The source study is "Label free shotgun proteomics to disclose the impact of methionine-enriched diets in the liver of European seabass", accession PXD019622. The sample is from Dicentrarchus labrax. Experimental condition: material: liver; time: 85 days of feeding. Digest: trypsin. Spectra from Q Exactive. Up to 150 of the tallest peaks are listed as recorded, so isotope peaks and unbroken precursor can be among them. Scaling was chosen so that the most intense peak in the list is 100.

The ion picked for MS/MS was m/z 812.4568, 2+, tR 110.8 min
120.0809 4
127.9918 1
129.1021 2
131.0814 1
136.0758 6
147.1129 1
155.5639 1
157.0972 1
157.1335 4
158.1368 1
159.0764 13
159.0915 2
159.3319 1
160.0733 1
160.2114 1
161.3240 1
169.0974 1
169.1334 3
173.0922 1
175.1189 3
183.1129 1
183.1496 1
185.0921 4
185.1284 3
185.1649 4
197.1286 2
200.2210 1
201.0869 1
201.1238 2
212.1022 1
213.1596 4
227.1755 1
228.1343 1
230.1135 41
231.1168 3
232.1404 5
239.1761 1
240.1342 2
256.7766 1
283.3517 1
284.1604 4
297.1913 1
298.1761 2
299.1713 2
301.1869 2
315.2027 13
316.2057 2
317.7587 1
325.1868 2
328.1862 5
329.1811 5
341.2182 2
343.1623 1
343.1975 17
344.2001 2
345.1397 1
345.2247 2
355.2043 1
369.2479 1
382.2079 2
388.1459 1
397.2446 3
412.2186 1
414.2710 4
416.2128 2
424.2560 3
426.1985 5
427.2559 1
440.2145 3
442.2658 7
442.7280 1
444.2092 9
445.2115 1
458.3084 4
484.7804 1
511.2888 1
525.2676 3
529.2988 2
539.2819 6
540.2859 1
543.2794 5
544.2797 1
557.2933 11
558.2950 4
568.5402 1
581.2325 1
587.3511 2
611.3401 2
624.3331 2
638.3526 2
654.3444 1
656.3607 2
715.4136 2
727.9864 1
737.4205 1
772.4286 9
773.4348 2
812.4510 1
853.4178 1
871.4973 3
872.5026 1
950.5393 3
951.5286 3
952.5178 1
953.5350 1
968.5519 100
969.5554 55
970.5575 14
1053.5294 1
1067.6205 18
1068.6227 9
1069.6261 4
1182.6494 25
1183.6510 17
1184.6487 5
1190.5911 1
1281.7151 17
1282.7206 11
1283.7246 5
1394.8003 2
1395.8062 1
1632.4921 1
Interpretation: TGAIVDVPVGQELLGR (99%)
Modifications: none; Monoisotopic mass: 1622.8992 Da; Share of listed intensity explained: 82%; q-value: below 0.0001; Protein match: ATP synthase subunit alpha (atp5fa1, A0A8C4ECD8); Precursor neutral mass: 1622.899 Da; Stretches of unproven order: T1-G2
Fragment annotation:
ion	m/z
y9	968.55
y9 isotope	969.56
b3	230.11
y11	1182.65
y10	1067.62
y11 isotope	1183.65
y12	1281.72
b4	343.20
y9 2nd isotope	970.56
a4	315.20
b2	159.08
y12 isotope	1282.72
b6	557.29
y10 isotope	1068.62
y7	772.43
b5	442.27
b6-H2O	539.28
y12 2nd isotope	1283.72
y11 2nd isotope	1184.65
internal-IVD	328.19
y2	232.14
y4	458.31
internal-IV-CO	185.16
b6 isotope	558.30
y10 2nd isotope	1069.63
internal-AI-CO	157.13
a5	414.27
internal-IV	213.16
b3 isotope	231.12
y1	175.12
y9-NH3	951.53
y9-H2O	950.54
internal-VP-CO	169.13
y8	871.50
internal-AI	185.13
b5-H2O	424.26
b4 isotope	344.20
internal-VP	197.13
y7 isotope	773.43
a4 isotope	316.21
internal-PVGQEL	624.33
internal-GAIV	341.22
b7-H2O	638.35
internal-PVGQ	382.21
b7	656.36
a6	529.30
y5	587.35
y6	715.41
internal-VG-CO	129.10
b4-H2O	325.19
y13	1394.80
y3	345.22
b6-H2O isotope	540.29
y13 isotope	1395.81
p^2+	812.45
y8 isotope	872.50
b3-H2O	212.10
a2	131.08
y9^2+	484.78
internal-LL	227.18
internal-IVDV	427.26
internal-VG	157.10
internal-AI-CO isotope	158.14